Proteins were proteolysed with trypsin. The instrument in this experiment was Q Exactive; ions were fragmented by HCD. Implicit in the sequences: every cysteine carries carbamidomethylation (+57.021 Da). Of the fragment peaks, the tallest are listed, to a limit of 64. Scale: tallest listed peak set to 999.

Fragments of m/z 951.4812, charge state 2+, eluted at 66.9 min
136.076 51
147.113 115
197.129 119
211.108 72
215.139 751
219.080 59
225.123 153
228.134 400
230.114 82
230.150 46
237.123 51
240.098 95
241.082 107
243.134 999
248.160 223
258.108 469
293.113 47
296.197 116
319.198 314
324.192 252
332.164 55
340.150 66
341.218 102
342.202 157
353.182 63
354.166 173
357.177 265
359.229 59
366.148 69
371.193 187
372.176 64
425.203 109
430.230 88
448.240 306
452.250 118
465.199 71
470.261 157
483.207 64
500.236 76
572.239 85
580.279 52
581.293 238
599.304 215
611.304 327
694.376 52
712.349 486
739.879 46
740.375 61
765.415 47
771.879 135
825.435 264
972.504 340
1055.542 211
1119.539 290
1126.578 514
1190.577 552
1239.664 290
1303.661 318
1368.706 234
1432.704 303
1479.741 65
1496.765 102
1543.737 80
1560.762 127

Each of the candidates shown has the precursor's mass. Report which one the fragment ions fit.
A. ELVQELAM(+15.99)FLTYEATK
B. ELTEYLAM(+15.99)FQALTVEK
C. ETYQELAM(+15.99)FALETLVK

(A)
b and y ions matched: 17 for A, 2 for B and 1 for C.

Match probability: 99%
Marked peaks: [(147.113, "y1 +K"), (248.160, "y2 +T"), (319.198, "y3 +A"), (448.240, "y4 +E"), (611.304, "y5 +Y"), (712.349, "y6 +T"), (825.435, "y7 +L"), (972.504, "y8 +F"), (1119.539, "y9 +M(+15.99)"), (1190.577, "y10 +A"), (1303.661, "y11 +L"), (1432.704, "y12 +E"), (1560.762, "y13 +Q"), (243.134, "b2 +EL"), (342.202, "b3 +V"), (470.261, "b4 +Q"), (599.304, "b5 +E"), (230.150, "y2-H2O"), (430.230, "y4-H2O"), (1055.542, "y9-CH4SO"), (1126.578, "y10-CH4SO"), (1239.664, "y11-CH4SO"), (1368.706, "y12-CH4SO"), (1496.765, "y13-CH4SO"), (1543.737, "y13-NH3"), (771.879, "y13-H2O++"), (225.123, "b2-H2O"), (324.192, "b3-H2O"), (452.250, "b4-H2O"), (581.293, "b5-H2O"), (694.376, "b6-H2O"), (765.415, "b7-H2O"), (215.139, "a2"), (219.080, "int AM(+15.99)"), (228.134, "int VQ"), (230.114, "int QE-CO"), (240.098, "int QE-H2O"), (258.108, "int QE"), (293.113, "int YE"), (332.164, "int LAM(+15.99)"), (341.218, "int LVQ"), (353.182, "int QEL-H2O"), (357.177, "int VQE"), (366.148, "int AM(+15.99)F"), (371.193, "int QEL"), (465.199, "int TYEA"), (136.076, "Imm-Y")]